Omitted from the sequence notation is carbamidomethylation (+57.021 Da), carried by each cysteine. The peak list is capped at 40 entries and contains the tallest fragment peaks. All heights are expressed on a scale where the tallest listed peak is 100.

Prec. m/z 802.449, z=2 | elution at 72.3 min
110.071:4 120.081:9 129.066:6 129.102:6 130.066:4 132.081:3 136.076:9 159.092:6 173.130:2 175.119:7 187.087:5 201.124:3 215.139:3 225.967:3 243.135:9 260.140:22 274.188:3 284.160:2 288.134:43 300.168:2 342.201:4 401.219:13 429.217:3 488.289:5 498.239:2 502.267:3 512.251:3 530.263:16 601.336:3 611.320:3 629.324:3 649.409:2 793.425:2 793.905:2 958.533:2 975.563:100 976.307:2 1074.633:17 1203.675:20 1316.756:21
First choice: TWLEVPTQYLVVR
Assignment confidence: 0.99
PTMs: none | Chemical formula: C76H118N18O20 | Calculated monoisotopic mass: 1602.8770 Da | Explained intensity: 85% | Bond coverage: 7 of 12 | Residues the ladder does not order: T1-W2, P6-Q8, Y9-V11
Fragment matches: immonium Y (136.076), immonium W (159.092), y1 (175.119), internal LE-CO (215.139), internal LE (243.135), a2 (260.140), y2 (274.188), b2 (288.134), internal LEV (342.201), b3 (401.219), internal WLE (429.217), y8++ (488.289), a4 (502.267), b4-H2O (512.251), b4 (530.263), a5 (601.336), b5-H2O (611.320), b5 (629.324), y5 (649.409), y8-NH3 (958.533), y8 (975.563), y9 (1074.633), y10 (1203.675), y11 (1316.756)

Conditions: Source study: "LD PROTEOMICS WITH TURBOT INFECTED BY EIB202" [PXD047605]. Sample species: Scophthalmus maximus. Sample conditions: material: liver lipid droplets; time: 48 hours post-injection; treatment: PBS injection (control). Enzymatic digestion was performed using trypsin. Spectra were acquired by HCD fragmentation; the instrument was Q Exactive HF.